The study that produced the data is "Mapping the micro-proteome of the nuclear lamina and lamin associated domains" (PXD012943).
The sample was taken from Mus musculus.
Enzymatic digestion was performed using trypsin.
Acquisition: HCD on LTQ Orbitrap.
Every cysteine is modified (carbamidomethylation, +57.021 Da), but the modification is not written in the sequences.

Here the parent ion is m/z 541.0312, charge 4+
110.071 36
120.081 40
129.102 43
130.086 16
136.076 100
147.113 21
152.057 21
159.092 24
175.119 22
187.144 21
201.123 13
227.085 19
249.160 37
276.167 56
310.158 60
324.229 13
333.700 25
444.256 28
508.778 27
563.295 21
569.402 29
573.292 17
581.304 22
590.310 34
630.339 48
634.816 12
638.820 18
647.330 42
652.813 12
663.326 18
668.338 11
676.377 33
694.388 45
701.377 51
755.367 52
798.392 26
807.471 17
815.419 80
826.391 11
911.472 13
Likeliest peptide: SPDRLADINYEGRLEAVSR (0.90)
Mods: none | Theoretical neutral mass: 2160.0923 Da | Precursor error: +1.5 ppm | Share of listed intensity explained: 29% | Cleavages seen: 6 of 18 | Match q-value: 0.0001 | Protein match: Nuclear pore complex protein Nup98-Nup96 (Nup98, Q6PFD9) | Location: 839-857 | Stretches of unproven order: S1-D7, G12-S18
Peaks accounted for:
- imm. Y, 136.076
- y1, 175.119
- y8^2, 444.256
- y9^2, 508.778
- y10-H2O^2, 581.304
- y10^2, 590.310
- y11-NH3^2, 638.820
- y11^2, 647.330
- internal PDRLAD, 668.338
- b7, 755.367